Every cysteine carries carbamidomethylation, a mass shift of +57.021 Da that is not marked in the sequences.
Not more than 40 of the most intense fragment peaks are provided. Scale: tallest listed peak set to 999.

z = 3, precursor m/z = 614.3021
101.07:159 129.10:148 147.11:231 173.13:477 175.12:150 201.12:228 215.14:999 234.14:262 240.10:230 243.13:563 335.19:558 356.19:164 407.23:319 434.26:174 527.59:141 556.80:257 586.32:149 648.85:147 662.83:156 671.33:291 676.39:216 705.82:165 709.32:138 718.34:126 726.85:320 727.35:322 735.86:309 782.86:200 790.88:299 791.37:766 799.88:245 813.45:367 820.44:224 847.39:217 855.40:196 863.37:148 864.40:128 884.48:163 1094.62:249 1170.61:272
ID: LEQENDDLAHELVTSK (0.99)
Modified residues: none | Mass error: -0.3 ppm | Intensity explained: 75% | Bonds covered: 12 of 15 | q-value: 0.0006 | Neutral mass: 1839.884 Da
Assignments: a2+ (215.14) | y14-NH3++ (791.37) | b2+ (243.13) | y3+ (335.19) | int(VT-CO) (173.13) | y7+ (813.45) | y13-NH3++ (727.35) | y13-H2O++ (726.85) | y7++ (407.23) | y13++ (735.86) | y14-H2O++ (790.88) | y12++ (671.33) | y2+ (234.14) | y10++ (556.80) | y14++ (799.88) | y1+ (147.11) | int(VT) (201.12) | y6+ (676.39) | y15-H2O++ (855.40) | y4+ (434.26) | y8+ (884.48) | imm. Q (101.07) | y12-NH3++ (662.83) | y1-H2O+ (129.10) | y15++ (864.40)

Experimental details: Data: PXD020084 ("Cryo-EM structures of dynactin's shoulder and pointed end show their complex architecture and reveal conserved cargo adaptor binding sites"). Species: Homo sapiens. Experimental condition: run type: fraction series; material: purified dynactin complex from brain; treatment: BS3 crosslinking; dose: 1.5 mM BS3; time: 2 hours crosslinking at 4 °C; extract: strong cation exchange crosslink enrichment; fraction: SCX fractions 16-17. Digestion of the proteins employed trypsin. Run on Orbitrap Fusion Lumos.